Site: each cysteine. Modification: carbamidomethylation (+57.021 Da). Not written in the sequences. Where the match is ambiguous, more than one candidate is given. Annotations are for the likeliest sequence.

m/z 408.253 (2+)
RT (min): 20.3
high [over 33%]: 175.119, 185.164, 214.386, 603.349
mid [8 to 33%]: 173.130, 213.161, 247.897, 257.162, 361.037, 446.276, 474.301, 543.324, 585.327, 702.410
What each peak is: y1 at 175.119, a2 at 185.164, b2 at 213.161, y2-NH3 at 257.162, y4 at 474.301, y5-H2O at 585.327, y5 at 603.349, y6 at 702.410
Peptide: IVETVVR, probability 99%
Modified residues: none
Explained intensity: 70%
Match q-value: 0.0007
Taxon: Mycobacterium tuberculosis
Observed mass: 814.491 Da

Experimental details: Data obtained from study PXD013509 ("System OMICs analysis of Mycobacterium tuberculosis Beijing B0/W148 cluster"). The specimen is from Mycobacterium tuberculosis. Recorded for this sample: material: cells; medium: Middlebrook 7H9 with OADC; extract: whole-cell lysate, in-gel trypsin digest. enzyme=trypsin. Instrument = Q Exactive.